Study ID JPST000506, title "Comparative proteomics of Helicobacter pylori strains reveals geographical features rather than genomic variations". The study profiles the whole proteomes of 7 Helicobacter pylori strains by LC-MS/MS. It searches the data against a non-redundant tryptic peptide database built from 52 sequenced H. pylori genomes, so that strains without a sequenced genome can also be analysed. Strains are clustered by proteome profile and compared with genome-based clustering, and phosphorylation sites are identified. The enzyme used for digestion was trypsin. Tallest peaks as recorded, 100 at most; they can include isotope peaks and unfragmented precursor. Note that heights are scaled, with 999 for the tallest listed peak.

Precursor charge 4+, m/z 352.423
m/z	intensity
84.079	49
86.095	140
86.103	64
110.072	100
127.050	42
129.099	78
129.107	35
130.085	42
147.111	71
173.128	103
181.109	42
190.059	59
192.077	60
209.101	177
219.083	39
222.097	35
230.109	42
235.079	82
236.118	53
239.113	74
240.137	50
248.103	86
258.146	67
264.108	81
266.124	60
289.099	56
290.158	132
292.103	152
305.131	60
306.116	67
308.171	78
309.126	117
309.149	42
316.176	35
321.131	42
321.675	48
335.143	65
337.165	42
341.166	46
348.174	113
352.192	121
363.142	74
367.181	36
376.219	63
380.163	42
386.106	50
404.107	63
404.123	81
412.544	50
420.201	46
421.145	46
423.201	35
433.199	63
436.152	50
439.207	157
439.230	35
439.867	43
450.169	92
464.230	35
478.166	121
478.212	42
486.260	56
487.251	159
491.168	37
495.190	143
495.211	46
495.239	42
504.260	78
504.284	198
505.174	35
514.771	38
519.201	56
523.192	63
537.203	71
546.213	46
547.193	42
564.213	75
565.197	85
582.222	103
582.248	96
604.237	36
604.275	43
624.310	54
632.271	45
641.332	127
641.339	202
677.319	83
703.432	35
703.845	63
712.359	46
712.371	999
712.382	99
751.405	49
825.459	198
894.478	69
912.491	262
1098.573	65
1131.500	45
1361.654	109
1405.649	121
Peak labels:
- Imm-L/I, 86.095
- Imm-H, 110.072
- y1-NH3+, 130.085
- y1+, 147.111
- internal HA-CO, 181.109
- internal HA, 209.101
- b4++, 248.103
- y2-NH3+, 258.146
- internal HQ, 266.124
- b2-NH3+, 292.103
- b2+, 309.126
- internal AHQ, 337.165
- parent-NH3++++, 348.174
- b3-NH3+, 363.142
- y3+, 376.219
- b3+, 380.163
- y11+++, 412.544
- b4-NH3+, 478.166
- y4-H2O+, 486.260
- y4-NH3+, 487.251
- b4+, 495.190
- y4+, 504.284
- b5-H2O+, 564.213
- b5-NH3+, 565.197
- b5+, 582.222
- y5-NH3+, 624.310
- y5+, 641.339
- parent++, 703.845
- y6+, 712.371
- y7+, 825.459
- y8-H2O+, 894.478
- y8+, 912.491
- y10+, 1098.573
Top hit: (cam)-NHADSLAHQTQK
Assignment confidence: 0.50
Other possibilities: NH(cam)ADSLAHQTQK - 0.40
Source protein: Chaperone protein DnaK (dnaK, P55994)
Protein positions: 531-542
Taxon: Helicobacter pylori
Neutral mass: 1405.663 Da